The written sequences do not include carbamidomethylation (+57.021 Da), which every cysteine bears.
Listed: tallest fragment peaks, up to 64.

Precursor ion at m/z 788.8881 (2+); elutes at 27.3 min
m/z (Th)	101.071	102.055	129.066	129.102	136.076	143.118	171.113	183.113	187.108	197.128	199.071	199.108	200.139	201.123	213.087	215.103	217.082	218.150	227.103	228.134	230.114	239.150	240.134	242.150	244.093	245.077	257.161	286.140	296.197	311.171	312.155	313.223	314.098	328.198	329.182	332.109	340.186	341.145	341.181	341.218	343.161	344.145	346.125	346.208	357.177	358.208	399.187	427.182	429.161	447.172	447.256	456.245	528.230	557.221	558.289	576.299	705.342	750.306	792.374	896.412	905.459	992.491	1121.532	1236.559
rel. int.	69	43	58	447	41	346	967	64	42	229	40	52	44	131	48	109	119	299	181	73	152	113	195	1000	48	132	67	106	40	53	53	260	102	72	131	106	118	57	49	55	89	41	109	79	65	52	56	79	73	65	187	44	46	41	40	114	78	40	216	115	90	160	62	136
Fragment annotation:
218.150  y2
346.208  y3
447.256  y4
576.299  y5
705.342  y6
792.374  y7
905.459  y8
992.491  y9
1121.532  y10
1236.559  y11
171.113  b2
242.150  b3
341.218  b4
456.245  b5
200.139  y2-H2O
201.123  y2-NH3
328.198  y3-H2O
329.182  y3-NH3
558.289  y5-H2O
143.118  a2
313.223  a4
129.066  internal GA
187.108  internal VD-CO
199.071  internal ES-H2O
215.103  internal VD
217.082  internal ES
228.134  internal GAV
230.114  internal TQ
245.077  internal DE
257.161  internal QK
286.140  internal AVD
314.098  internal DES-H2O
332.109  internal DES
343.161  internal GAVD
344.145  internal VDE
346.125  internal SEE
358.208  internal TQK
447.172  internal SEET
101.071  imm Q
102.055  imm E
What it could be:
1. LGAVDESLSEETQKA (99%)
PTMs: none
Elemental formula: C65H109N17O28
Intensity explained: 73%
Cleavages seen: 12 of 14
Source protein: ERO1-like protein alpha (ERO1A, Q96HE7)
Measured neutral mass: 1575.762 Da
Residues the ladder does not order: L1-G2, K14-A15

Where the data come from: Taxonomy: Homo sapiens. Recorded for this sample: clinical group: histologically normal; time: adult; material: B cells; extract: basic reversed-phase peptide fractionation; method: basic reversed-phase fractionation, LTQ Orbitrap Velos; fraction: 14. Ions fragmented via HCD.